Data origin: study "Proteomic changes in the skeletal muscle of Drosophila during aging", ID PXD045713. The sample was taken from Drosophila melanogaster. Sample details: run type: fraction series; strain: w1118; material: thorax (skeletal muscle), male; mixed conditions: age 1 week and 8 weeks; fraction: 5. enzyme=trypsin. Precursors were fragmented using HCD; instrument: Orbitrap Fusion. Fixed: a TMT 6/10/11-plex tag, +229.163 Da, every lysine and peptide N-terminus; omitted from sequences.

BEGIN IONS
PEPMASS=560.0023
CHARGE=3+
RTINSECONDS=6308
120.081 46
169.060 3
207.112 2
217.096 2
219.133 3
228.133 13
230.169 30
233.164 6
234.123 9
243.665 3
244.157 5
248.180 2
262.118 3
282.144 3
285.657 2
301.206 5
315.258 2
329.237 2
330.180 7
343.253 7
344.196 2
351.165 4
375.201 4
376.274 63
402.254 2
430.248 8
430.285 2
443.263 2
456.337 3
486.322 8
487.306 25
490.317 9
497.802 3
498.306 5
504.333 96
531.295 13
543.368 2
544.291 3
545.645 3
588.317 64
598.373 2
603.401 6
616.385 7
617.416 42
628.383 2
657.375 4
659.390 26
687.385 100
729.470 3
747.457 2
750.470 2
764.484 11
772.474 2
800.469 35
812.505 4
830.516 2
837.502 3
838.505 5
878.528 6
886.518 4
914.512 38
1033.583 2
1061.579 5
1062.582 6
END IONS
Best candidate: AETGVLNFLQK [99%]
Calculated monoisotopic mass: 1676.9867 Da; Matched intensity: 85%; Backbone bonds with an ion: 10 of 10; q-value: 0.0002; Source protein: Tripeptidyl-peptidase 2 (TppII, Q9V6K1); Residues: 106-116; Organism: Drosophila melanogaster; Observed mass: 1676.985 Da
Peak identities: y1 = 376.27, y2 = 504.33, y3 = 617.42, y4 = 764.48, y5 = 878.53, b1 = 301.21, b2 = 430.25, b3 = 531.30, b4 = 588.32, b5 = 687.39, b6 = 800.47, b7 = 914.51, b8 = 1061.58, y2-H2O = 486.32, y2-NH3 = 487.31, y2-NH3²⁺ = 244.16, y4-NH3 = 747.46, a2 = 402.25, a5 = 659.39, a6 = 772.47, a7 = 886.52, a8 = 1033.58, int. LN = 228.13, int. NF-CO = 234.12, int. NF = 262.12, int. LNF = 375.20, imm F = 120.08, intact tag = 230.17, b8 isotope = 1062.58